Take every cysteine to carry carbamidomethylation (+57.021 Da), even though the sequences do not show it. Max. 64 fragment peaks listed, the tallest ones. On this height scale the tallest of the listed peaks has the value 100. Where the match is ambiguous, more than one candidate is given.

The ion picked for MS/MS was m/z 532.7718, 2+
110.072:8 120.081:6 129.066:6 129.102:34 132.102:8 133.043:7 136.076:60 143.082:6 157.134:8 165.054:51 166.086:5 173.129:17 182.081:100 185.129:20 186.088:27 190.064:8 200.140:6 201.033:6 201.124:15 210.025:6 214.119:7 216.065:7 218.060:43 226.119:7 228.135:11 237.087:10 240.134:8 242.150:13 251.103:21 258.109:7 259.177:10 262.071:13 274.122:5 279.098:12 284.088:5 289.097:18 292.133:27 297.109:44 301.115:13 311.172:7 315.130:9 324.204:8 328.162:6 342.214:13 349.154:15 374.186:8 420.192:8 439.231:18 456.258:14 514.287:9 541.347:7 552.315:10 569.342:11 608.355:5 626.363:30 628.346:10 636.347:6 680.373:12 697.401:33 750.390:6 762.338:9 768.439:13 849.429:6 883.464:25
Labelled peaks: int(GA) at 129.07 | immonium Y at 136.08 | int(AA) at 143.08 | y1 at 182.08 | int(NL-28) at 200.14 | int(NV) at 214.12 | b2-17 at 226.12 | int(NL) at 228.14 | int(LGA) at 242.15 | int(AAD) at 258.11 | y2-18 at 279.10 | y2 at 297.11 | int(GAAD) at 315.13 | b3-18 at 324.20 | int(NVN) at 328.16 | b3 at 342.21 | b4-17 at 439.23 | b4 at 456.26 | a5 at 541.35 | b5-17 at 552.32 | b5 at 569.34 | b6-18 at 608.36 | b6 at 626.36 | b7-17 at 680.37 | b7 at 697.40 | b8 at 768.44 | b9 at 883.46
Sequence: KNVNLGAADY
Certainty: 99%
PTMs: none
Share of listed intensity explained: 50%
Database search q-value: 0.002
Species: Caenorhabditis elegans
Cleavage: one end was not made by the enzyme

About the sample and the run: Source organism: Caenorhabditis elegans. The sample: strain: syp-4::ha(ie29); gfp::cosa-1(meIs8); genotype: HA-tagged SYP-4, GFP-tagged COSA-1; material: meiotic nuclei from germline; time: young adult (48 hours after L1); medium: peptone-enriched nematode growth medium with E. coli OP50; treatment: bait: anti-HA antibody (SYP-4::HA); extract: anti-HA immunoprecipitation, in-gel digestion. Proteolytic enzyme: chymotrypsin.